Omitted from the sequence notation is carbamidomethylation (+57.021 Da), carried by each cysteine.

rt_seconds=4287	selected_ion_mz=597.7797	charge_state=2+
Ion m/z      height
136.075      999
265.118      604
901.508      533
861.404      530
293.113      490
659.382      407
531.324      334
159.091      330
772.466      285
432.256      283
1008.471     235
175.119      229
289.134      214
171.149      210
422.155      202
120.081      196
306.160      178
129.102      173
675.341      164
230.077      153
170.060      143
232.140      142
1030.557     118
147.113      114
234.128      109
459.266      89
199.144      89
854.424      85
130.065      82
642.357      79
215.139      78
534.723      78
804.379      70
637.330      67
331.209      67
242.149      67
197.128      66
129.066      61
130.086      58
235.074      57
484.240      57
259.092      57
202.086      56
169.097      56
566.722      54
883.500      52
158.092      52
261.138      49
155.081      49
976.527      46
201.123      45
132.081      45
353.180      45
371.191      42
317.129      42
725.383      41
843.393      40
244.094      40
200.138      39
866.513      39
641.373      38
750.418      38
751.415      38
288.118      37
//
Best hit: WFGESEANVR
Confidence: confident
Elemental formula: C53H75N15O17
Calculated mass: 1193.5465 Da
Explained intensity: 22%
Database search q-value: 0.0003
Protein's organism: Homo sapiens
Precursor neutral mass: 1193.545 Da
Fragment assignments: {"F immonium": 120.081, "y1-NH3": 158.092, "W immonium": 159.091, "y1": 175.119, "internal SEA": 288.118, "a2": 306.160, "y4": 459.266, "y6": 675.341, "y7": 804.379, "y8-H2O": 843.393, "y8": 861.404, "y9": 1008.471}

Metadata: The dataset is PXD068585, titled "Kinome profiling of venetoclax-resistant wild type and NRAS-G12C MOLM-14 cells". The sample was taken from Homo sapiens. Sample details: strain: MOLM-14; material: cells; genotype: NRAS G12C; extract: multiplexed kinase inhibitor bead enrichment. The sample was digested using trypsin. Spectra were recorded on Q Exactive HF using HCD fragmentation.